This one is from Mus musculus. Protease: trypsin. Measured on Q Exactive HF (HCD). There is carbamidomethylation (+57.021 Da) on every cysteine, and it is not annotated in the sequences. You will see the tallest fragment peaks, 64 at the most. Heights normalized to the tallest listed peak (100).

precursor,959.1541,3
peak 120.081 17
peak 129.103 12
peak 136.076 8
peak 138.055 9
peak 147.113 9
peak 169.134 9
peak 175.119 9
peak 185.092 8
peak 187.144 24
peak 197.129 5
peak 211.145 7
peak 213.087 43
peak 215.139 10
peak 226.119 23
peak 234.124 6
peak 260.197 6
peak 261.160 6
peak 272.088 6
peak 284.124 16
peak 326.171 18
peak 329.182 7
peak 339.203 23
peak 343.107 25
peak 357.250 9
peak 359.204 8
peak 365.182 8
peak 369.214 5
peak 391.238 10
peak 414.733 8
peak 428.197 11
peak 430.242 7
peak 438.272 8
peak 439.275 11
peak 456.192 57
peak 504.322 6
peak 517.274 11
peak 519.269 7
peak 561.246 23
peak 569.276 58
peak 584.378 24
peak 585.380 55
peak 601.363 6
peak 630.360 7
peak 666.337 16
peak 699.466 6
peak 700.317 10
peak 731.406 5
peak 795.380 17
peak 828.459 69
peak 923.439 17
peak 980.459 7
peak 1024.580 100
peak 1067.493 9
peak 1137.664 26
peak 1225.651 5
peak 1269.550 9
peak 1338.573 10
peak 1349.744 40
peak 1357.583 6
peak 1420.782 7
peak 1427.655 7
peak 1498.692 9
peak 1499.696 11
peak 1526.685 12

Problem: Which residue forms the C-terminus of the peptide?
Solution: The residue is arginine (R).

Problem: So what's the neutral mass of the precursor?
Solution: First m/z − 1.00728, then × 3: 2874.440 Da.

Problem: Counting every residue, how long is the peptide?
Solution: 27 residues long.

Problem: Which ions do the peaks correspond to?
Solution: 175.119 is y1 +R, 359.204 is y3 +PS, 430.242 is y4 +A, 517.274 is y5 +S, 630.360 is y6 +L, 731.406 is y7 +T, 828.459 is y8 +P, 414.733 is y8^2, 1024.580 is y10 +PV, 1137.664 is y11 +L, 1349.744 is y13 +PD, 1420.782 is y14 +A, 519.269 is b4, 666.337 is b5 +F, 795.380 is b6 +E, 923.439 is b7 +Q, 980.459 is b8 +G, 1067.493 is b9 +S, 1269.550 is b11 +SD, 1526.685 is b14 +SVA, 1338.573 is b12-H2O, 1498.692 is a14, 169.134 is internal PV-CO, 185.092 is internal PS, 187.144 is internal TL-CO, 197.129 is internal PV, 211.145 is internal LP, 213.087 is internal PD, 215.139 is internal TL, 284.124 is internal APD, 326.171 is internal PDL, 369.214 is internal LSAP, 120.081 is imm(F), 1499.696 is a14 iso1

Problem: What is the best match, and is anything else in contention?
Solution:
1. RSQFFEQGSSDSVAPDLPVPTLSAPSR	good, 90%

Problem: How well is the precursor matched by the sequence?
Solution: With a calculated m/z of 959.1455, the error comes to +8.9 ppm.

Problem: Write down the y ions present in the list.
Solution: y1, y3, y4, y5, y6, y7, y8, y10, y11, y13 and y14.

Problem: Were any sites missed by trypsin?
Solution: 1 found, after R1.